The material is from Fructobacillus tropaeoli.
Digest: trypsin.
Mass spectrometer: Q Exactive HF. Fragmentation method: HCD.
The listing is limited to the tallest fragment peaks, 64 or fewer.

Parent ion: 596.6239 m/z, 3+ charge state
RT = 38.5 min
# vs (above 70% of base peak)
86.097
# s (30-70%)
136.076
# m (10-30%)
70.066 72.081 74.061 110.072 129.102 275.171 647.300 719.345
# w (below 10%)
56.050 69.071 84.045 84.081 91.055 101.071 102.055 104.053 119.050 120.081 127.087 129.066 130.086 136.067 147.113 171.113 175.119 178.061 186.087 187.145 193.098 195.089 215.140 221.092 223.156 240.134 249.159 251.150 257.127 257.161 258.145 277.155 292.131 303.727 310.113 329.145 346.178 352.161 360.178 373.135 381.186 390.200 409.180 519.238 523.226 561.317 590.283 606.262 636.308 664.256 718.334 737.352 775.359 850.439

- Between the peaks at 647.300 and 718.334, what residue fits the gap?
  Taking the difference yields 71.034, in agreement with alanine (A), residue mass 71.037.

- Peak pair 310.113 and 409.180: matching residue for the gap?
  Delta = 99.067; match: valine (V) (residue mass 99.068).

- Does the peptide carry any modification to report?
  No reportable modification.

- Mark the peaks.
  L/I immonium	86.097
Y immonium	136.076
y1++	74.061
H immonium	110.072
y1-H2O	129.102
y2	275.171
V immonium	72.081
b7-H2O	719.345
y6	647.300
Q immonium	101.071
y2-NH3	258.145
y8	775.359
int YG	221.092
K-NH3 immonium	84.081
b5	523.226
y3	390.200
y1	147.113
int GA	129.066
b6	636.308
y2-H2O	257.161
b4	409.180
b7	737.352
b3	310.113
y7	718.334
b2	195.089
y4	519.238
y1-NH3	130.086
b7-H2O++	360.178
int IY-CO	249.159
int LT-CO	187.145
E-H2O immonium	84.045
y5	590.283
int EDQ	373.135
int YG-CO	193.098
E immonium	102.055
int IY	277.155
int YGA	292.131
int GAG	186.087
int DVN	329.145
int HDV	352.161
b8	850.439
a4	381.186
int LT	215.140

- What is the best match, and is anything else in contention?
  {"GHDVNLTIYGAGAEDQK": "99%"}